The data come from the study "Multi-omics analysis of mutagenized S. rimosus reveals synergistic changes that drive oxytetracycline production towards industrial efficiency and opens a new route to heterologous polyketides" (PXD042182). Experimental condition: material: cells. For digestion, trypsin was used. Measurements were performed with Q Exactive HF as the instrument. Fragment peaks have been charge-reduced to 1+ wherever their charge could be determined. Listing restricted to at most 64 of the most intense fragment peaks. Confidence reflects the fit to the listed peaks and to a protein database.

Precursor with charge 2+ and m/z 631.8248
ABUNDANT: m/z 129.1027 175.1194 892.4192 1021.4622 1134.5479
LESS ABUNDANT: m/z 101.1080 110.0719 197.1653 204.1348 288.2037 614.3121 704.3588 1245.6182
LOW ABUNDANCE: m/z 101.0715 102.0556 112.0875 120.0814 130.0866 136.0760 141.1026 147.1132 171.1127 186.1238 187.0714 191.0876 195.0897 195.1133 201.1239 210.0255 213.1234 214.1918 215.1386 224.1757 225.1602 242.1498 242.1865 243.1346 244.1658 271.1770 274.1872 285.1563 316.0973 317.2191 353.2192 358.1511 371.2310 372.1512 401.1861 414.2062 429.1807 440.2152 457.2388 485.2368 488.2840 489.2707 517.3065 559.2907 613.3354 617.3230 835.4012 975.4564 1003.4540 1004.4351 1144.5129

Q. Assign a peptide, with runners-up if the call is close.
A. KLEGMSEAELR
Probability correct: 99%
Close rivals: none in contention

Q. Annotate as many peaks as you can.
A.
- 101.1080: a1
- 102.0556: E immonium
- 112.0875: R-17 immonium
- 175.1194: y1
- 187.0714: internal EG
- 214.1918: a2
- 215.1386: internal LE-28
- 224.1757: b2-18
- 225.1602: b2-17
- 242.1865: b2
- 243.1346: internal LE
- 271.1770: y2-17
- 288.2037: y2
- 353.2192: b3-18
- 371.2310: b3
- 488.2840: y4
- 559.2907: b5
- 617.3230: y5
- 704.3588: y6
- 835.4012: y7
- 892.4192: y8
- 975.4564: b9
- 1003.4540: y9-18
- 1004.4351: y9-17
- 1021.4622: y9
- 1134.5479: y10

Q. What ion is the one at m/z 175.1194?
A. m/z 175.1194, ion y1, the last residue (R), charge 1+.